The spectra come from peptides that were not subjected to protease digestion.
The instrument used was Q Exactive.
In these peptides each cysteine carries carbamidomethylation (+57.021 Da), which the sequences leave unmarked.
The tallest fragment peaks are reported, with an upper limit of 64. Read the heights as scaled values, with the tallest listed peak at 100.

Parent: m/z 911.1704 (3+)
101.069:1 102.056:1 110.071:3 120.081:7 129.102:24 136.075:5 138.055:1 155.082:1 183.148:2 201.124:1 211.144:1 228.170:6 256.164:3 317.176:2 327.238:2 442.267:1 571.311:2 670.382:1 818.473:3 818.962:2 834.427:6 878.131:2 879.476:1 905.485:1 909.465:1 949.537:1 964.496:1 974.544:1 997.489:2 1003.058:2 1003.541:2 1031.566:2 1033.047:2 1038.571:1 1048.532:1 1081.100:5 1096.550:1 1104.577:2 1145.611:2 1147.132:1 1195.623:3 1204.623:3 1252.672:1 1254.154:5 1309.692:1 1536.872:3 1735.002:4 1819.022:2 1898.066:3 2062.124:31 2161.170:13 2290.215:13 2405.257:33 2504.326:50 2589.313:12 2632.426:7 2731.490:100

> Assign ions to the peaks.
834.427 -> y6, 997.489 -> y7, 1096.550 -> y8, 1195.623 -> y9, 1819.022 -> y15, 974.544 -> y16²⁺, 1003.058 -> y17²⁺, 2062.124 -> y18, 1031.566 -> y18²⁺, 2161.170 -> y19, 1081.100 -> y19²⁺, 2290.215 -> y20, 1145.611 -> y20²⁺, 2405.257 -> y21, 2504.326 -> y22, 1252.672 -> y22²⁺, 2632.426 -> y23, 228.170 -> b2, 327.238 -> b3, 442.267 -> b4, 571.311 -> b5, 670.382 -> b6, 1536.872 -> b15, 818.473 -> b16²⁺, 1735.002 -> b17, 1898.066 -> b18, 949.537 -> b18²⁺, 211.144 -> b2-NH3, 905.485 -> p-NH3³⁺, 2731.490 -> p, 102.056 -> imm E, 120.081 -> imm F, 136.075 -> imm Y

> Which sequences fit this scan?
VKVDEVGGEALGRLLVVYPWTQRF
Match probability: 99%

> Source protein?
Hemoglobin fetal subunit beta (P02081, Bos taurus), residues 17 to 40; the same sequence is also encoded elsewhere (other genes: 1).

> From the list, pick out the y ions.
y6, y7, y8, y9, y15, y16, y17, y18, y19, y20, y21, y22 and y23.

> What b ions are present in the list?
b2, b3, b4, b5, b6, b15, b16, b17 and b18.